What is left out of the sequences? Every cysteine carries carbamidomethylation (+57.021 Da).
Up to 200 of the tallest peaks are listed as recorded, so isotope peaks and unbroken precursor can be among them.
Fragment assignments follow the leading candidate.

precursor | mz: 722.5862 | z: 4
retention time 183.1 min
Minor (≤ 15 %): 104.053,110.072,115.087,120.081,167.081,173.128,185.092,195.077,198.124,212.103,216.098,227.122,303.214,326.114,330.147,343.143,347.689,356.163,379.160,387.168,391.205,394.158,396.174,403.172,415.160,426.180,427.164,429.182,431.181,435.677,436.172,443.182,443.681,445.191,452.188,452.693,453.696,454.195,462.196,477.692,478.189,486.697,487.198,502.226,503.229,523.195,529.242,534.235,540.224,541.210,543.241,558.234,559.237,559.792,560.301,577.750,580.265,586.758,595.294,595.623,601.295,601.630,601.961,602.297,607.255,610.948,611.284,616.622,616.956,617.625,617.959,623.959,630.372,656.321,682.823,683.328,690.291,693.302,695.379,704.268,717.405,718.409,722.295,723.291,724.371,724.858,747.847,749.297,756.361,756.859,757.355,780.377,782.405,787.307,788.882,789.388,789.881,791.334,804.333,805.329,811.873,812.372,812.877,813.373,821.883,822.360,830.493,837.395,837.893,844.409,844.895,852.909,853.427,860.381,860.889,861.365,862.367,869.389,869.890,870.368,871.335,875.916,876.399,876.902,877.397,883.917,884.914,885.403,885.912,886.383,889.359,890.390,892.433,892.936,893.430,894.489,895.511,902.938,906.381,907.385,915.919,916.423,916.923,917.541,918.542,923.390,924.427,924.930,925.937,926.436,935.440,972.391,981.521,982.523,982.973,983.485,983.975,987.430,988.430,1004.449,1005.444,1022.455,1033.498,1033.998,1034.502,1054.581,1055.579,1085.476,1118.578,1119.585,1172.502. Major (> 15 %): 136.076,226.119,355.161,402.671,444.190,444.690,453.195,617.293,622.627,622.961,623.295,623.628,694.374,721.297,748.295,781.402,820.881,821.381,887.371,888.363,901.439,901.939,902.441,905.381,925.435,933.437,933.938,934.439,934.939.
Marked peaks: {"303.214": "y2", "694.374": "y5", "347.689": "y5++", "781.402": "y6", "391.205": "y6++", "894.489": "y7", "981.521": "y8", "1118.578": "y9", "559.792": "y9++", "682.823": "y11++", "756.361": "y12++", "820.881": "y13++", "884.914": "y14++", "933.437": "y15++", "622.627": "y15+++", "982.973": "y16++", "1033.498": "y17++", "212.103": "b2", "343.143": "b3", "444.190": "b4", "558.234": "b5", "923.390": "b8", "1022.455": "b9", "630.372": "y5-CH4SO", "717.405": "y6-CH4SO", "830.493": "y7-CH4SO", "1054.581": "y9-CH4SO", "747.847": "y12-NH3++", "788.882": "y13-CH4SO++", "811.873": "y13-H2O++", "852.909": "y14-CH4SO++", "876.399": "y14-NH3++", "901.439": "y15-CH4SO++", "924.427": "y15-H2O++", "195.077": "b2-NH3", "326.114": "b3-NH3", "426.180": "b4-H2O", "427.164": "b4-NH3", "540.224": "b5-H2O", "541.210": "b5-NH3", "704.268": "b6-NH3", "804.333": "b7-H2O", "905.381": "b8-H2O", "1004.449": "b9-H2O", "167.081": "int(SP-H2O)", "185.092": "int(SP)", "198.124": "int(PQ-CO)", "216.098": "int(TN)", "226.119": "int(PQ)", "330.147": "int(PMT)", "355.161": "int(PQE)", "379.160": "int(TNY)", "502.226": "int(PQEF)", "607.255": "int(PMTNY)", "748.295": "int(PQEFMD)", "104.053": "imm(M)", "110.072": "imm(H)", "120.081": "imm(F)", "136.076": "imm(Y)", "227.122": "int(PQ) M+1", "356.163": "int(PQE) M+1", "445.191": "b4 M+1", "503.229": "int(PQEF) M+1", "559.237": "b5 M+1", "622.961": "y15+++ M+1", "623.295": "y15+++ M+2", "623.628": "y15+++ M+3", "683.328": "y11++ M+1", "695.379": "y5 M+1", "718.409": "y6-CH4SO M+1", "749.297": "int(PQEFMD) M+1", "756.859": "y12++ M+1", "757.355": "y12++ M+2", "782.405": "y6 M+1", "789.388": "y13-CH4SO++ M+1", "812.372": "y13-H2O++ M+1", "812.877": "y13-H2O++ M+2", "813.373": "y13-H2O++ M+3", "821.381": "y13++ M+1", "821.883": "y13++ M+2", "876.902": "y14-NH3++ M+1", "877.397": "y14-NH3++ M+2", "901.939": "y15-CH4SO++ M+1", "902.441": "y15-CH4SO++ M+2", "902.938": "y15-CH4SO++ M+3", "906.381": "b8-H2O M+1", "907.385": "b8-H2O M+2", "924.930": "y15-H2O++ M+1", "925.435": "y15-H2O++ M+2", "925.937": "y15-H2O++ M+3", "933.938": "y15++ M+1", "934.439": "y15++ M+2", "934.939": "y15++ M+3", "982.523": "y8 M+1", "1005.444": "b9-H2O M+1", "1033.998": "y17++ M+1", "1034.502": "y17++ M+2", "1055.579": "y9-CH4SO M+1", "1119.585": "y9 M+1"}
Shortlist:
1) NPMTNYTTVPQEFMDHSISPFM[Oxidation]RK | 0.99
Modified residues: oxidation on M22 | Elemental formula: C126H191N33O39S3 | Precursor error: +0.6 ppm | Intensity explained: 70% | Neutral mass: 2886.316 Da | Residues whose order the peaks leave open: N1-P2, Y6-T7, M14-D15, P20-M22, R23-K24

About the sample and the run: The material is from Homo sapiens. The sample: method: Q Exactive, LC-MS/MS. Proteolysis: trypsin. Fragmentation technique: HCD.